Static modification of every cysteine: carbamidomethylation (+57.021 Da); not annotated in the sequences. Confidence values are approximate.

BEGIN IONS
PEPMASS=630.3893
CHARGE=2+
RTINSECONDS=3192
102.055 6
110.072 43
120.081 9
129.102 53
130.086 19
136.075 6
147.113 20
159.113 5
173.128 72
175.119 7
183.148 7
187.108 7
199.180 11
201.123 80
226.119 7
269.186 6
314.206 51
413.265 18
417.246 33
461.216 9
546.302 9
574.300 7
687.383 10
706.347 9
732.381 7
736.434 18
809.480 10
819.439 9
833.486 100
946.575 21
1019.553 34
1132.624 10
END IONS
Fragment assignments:
mz,ion
147.113,y1
736.434,y6
833.486,y7
417.246,y7^2+
946.575,y8
201.123,b2
314.206,b3
129.102,y1-18
130.086,y1-17
173.128,a2
461.216,PPEH internal
574.300,PPEHI internal
687.383,PPEHIL internal
102.055,Imm-E
110.072,Imm-H
Interpretation: SLILPPEHILK
Reliability: 99%
Molecular formula: C60H102N14O15
Precursor error: -0.7 ppm
Observed mass: 1258.764 Da

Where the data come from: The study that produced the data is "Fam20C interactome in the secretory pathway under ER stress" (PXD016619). organism=Homo sapiens. Enzymatic digestion was performed using trypsin. The spectra come from Q Exactive, and fragmentation was by HCD.